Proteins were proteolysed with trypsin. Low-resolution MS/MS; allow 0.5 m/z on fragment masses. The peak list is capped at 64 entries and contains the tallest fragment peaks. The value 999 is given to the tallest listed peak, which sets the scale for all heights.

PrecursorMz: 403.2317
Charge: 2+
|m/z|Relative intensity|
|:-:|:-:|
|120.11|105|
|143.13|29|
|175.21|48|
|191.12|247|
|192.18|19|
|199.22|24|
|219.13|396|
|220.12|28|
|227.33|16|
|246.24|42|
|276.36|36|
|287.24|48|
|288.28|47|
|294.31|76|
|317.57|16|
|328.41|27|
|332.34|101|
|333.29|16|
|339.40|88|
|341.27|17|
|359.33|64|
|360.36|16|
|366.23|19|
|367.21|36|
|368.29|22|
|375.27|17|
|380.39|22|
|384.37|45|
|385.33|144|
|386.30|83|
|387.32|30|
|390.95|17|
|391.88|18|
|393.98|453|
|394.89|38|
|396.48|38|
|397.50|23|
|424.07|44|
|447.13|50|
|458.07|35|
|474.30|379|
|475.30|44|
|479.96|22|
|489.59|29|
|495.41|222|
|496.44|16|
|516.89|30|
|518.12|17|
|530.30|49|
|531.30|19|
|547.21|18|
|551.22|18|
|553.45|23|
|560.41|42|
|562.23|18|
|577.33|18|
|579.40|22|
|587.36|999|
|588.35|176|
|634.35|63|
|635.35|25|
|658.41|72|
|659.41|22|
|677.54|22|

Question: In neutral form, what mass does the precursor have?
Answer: The expression (m/z − 1.00728) × 2 evaluates to 804.449 Da.

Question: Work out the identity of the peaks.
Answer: y1 = 175.21, y2 = 246.24, y3 = 359.33, y4 = 474.30, y5 = 587.36, y6 = 658.41, b2 = 219.13, b3 = 332.34, b5 = 560.41, a2 = 191.12, p-H2O(2+) = 393.98, y3 iso1 = 360.36, y4 iso1 = 475.30, y5 iso1 = 588.35, y6 iso1 = 659.41

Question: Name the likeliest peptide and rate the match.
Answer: FAIDIAR
Assignment confidence: 98%

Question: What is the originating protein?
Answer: Integrin-linked protein kinase (CGI_10015503, K1QR98), residues 294 to 300; it is shared, with other genes numbering 7.